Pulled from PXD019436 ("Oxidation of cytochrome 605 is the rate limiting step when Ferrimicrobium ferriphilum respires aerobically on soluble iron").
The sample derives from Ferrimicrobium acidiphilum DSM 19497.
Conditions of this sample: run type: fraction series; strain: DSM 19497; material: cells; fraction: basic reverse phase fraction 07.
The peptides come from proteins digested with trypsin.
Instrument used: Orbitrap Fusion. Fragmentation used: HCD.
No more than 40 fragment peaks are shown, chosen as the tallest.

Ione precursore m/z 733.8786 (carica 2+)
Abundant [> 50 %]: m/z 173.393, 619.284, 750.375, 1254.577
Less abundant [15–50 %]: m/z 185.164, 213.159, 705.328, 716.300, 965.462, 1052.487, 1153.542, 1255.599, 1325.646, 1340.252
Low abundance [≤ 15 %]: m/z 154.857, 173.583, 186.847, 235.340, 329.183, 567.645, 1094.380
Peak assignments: 619.284 = y11-NH3^2, 750.375 = y6, 1254.577 = y11, 965.462 = y8, 185.164 = a2, 1153.542 = y10, 1052.487 = y9, 213.159 = b2
Assignment: VITTSSQPSEVYR 90%
Bond coverage: 5 of 12
Protein: Prolyl tripeptidyl peptidase (ptpA3, A0A0D8FQ80)
Protein positions: 362-374
Neutral mass: 1465.743 Da
Specificity: one end was not made by the enzyme
Residues the ladder does not order: V1-I2, S6-Q7, P8-R13